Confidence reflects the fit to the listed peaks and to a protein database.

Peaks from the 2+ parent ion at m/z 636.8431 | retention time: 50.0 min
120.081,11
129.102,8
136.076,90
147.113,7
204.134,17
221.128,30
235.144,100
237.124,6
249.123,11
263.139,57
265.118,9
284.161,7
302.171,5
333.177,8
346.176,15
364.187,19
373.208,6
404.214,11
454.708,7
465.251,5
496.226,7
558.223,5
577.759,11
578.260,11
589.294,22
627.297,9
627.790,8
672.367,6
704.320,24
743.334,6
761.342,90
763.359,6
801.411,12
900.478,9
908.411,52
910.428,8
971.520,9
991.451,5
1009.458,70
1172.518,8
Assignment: TSLAVEVTNNPK (90%)
Mods: none
Molecular formula: C54H93N15O20
Mass error: -0.4 ppm
Explained intensity: 9%
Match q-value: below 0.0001
Neutral mass: 1271.672 Da
Peak annotations:
129.102 → y1-H2O
147.113 → y1
284.161 → b3-H2O
302.171 → b3
373.208 → b4
672.367 → y6
801.411 → y7
900.478 → y8
971.520 → y9

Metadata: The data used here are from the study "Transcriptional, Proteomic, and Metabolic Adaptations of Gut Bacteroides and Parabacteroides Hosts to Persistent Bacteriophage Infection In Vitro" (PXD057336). The sample was digested using trypsin. The mass spectrometer used was Orbitrap Exploris 480, with HCD as the fragmentation method.